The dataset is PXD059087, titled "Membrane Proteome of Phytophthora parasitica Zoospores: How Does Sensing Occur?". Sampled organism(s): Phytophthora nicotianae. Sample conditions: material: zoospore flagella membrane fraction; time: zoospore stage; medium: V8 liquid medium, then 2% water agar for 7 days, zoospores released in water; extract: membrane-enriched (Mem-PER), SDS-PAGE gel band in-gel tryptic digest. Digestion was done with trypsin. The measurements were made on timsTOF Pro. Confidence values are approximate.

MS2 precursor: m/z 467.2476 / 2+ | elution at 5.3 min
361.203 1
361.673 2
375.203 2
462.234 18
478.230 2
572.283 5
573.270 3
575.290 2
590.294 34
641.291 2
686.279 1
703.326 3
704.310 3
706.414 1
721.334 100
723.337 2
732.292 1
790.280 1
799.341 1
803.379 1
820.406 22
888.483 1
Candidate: LVMQSAER
Est. probability: 99%
Formula: C38H68N12O13S | Calculated monoisotopic mass: 932.4750 Da | Mass error: +6.1 ppm | Matched intensity: 92% | Cleavages seen: 5 of 7 | Observed mass: 932.481 Da
Assignments:
y3	375.203
y4	462.234
y5-H2O	572.283
y5-NH3	573.270
y5	590.294
y6-H2O	703.326
y6-NH3	704.310
y6	721.334
y7-NH3	803.379
y7	820.406